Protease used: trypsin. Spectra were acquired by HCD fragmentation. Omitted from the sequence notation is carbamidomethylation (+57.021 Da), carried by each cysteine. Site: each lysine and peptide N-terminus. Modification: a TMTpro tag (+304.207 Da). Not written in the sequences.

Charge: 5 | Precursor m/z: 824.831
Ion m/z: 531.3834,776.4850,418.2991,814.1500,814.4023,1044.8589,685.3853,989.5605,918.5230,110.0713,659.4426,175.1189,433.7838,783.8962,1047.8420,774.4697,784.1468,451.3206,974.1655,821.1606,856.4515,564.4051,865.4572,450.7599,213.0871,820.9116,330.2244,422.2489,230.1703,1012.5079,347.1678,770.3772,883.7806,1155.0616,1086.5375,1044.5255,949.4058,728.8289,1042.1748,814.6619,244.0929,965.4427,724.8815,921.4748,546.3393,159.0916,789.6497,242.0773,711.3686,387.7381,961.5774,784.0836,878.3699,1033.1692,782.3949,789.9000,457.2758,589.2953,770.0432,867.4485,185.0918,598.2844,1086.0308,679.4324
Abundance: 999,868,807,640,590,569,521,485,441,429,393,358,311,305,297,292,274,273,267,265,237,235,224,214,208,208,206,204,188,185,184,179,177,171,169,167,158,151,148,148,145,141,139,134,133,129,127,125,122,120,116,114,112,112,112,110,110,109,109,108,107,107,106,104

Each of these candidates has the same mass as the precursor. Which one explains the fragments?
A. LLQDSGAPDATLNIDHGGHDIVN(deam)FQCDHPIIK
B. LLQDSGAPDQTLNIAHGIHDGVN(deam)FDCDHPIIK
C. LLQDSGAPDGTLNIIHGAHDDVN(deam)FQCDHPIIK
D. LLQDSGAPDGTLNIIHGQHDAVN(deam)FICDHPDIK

D, sequence LLQDSGAPDGTLNIIHGQHDAVN(deam)FICDHPDIK.

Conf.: 90%
Other possibilities: LLQDSGAPDGTLNIIHGQHDAVNFICDHPDIK via the M+1 peak [5%]
Assignments, taking the likeliest candidate:
531.3834  b2
776.4850  y4
418.2991  b1
1044.8589  y25+++ M+1
989.5605  b7
918.5230  b6
110.0713  immonium H
659.4426  b3
774.4697  b4
451.3206  y1
564.4051  y2
770.3772  y17+++ M+1
1086.5375  y16++ M+1
1044.5255  y25+++
724.8815  y9++
782.3949  y10++
457.2758  y5++
770.0432  y17+++
867.4485  y12++
598.2844  internal PDGTLN
1086.0308  y16++
679.4324  y3